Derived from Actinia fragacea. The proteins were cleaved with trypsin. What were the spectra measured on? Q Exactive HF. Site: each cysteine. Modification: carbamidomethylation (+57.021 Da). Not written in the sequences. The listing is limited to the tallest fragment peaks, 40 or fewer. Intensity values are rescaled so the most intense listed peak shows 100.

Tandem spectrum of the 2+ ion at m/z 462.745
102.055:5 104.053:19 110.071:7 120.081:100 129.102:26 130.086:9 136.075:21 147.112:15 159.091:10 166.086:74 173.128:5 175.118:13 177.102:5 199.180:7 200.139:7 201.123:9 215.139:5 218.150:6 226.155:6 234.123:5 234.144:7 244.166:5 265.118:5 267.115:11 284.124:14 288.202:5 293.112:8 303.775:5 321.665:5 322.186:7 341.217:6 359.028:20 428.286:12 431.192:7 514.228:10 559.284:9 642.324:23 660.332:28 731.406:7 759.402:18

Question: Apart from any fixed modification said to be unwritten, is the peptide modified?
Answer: No modifications to list.

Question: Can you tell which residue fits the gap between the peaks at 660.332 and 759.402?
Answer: Gap 99.070: valine (V), residue mass 99.068.

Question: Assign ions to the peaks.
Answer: y1+ (166.086); b2+ (226.155); b5+ (559.284); b6+ (660.332); b7+ (759.402); b6-H2O+ (642.324); b6-H2O++ (321.665); a7+ (731.406); int. TV-CO (173.128); int. TV (201.123); int. PAD (284.124); int. PADF (431.192); F immonium (120.081)

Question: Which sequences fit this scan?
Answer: KPADFTVF
Est. probability: 95%

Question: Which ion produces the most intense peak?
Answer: mz=120.081; ion=F immonium; description=the immonium ion of phenylalanine